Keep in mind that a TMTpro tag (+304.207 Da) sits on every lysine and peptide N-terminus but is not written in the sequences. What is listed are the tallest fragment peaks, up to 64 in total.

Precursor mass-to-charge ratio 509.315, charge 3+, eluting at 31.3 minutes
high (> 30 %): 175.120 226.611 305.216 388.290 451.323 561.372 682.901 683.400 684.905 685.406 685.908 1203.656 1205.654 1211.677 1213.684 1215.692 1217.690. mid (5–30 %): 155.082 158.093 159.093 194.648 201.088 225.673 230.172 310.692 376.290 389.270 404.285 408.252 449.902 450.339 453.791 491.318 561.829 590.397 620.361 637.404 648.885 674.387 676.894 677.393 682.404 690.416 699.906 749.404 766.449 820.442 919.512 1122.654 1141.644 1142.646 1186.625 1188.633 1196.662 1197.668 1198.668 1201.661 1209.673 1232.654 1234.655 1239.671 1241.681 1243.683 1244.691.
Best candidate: VSEEAVKR
Confidence: 99%
Runners-up: n/a
Formula: C54[13C]14H118N14[15N]4O20
Calculated monoisotopic mass: 1524.9121 Da
Precursor neutral mass: 1524.923 Da
Residues the ladder does not order: none
Explained peaks:
| m/z | ion |
|---|---|
| 175.120 | y1+ |
| 389.270 | y4++ |
| 453.791 | y5++ |
| 1122.654 | y7+ |
| 561.829 | y7++ |
| 404.285 | b1+ |
| 491.318 | b2+ |
| 620.361 | b3+ |
| 749.404 | b4+ |
| 820.442 | b5+ |
| 919.512 | b6+ |
| 158.093 | y1-NH3+ |
| 590.397 | y2-NH3+ |
| 376.290 | a1+ |
| 305.216 | tag ion |

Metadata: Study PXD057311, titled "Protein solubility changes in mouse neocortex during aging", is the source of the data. The sample was taken from Mus musculus. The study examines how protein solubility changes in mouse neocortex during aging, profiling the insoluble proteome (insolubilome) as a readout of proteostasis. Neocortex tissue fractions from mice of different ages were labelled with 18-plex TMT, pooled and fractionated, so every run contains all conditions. Sample details: run type: fraction series; material: neocortex; fraction: basic pH fraction 64. Digestion protease: trypsin. Precursors were fragmented using HCD; instrument: Orbitrap Exploris 480.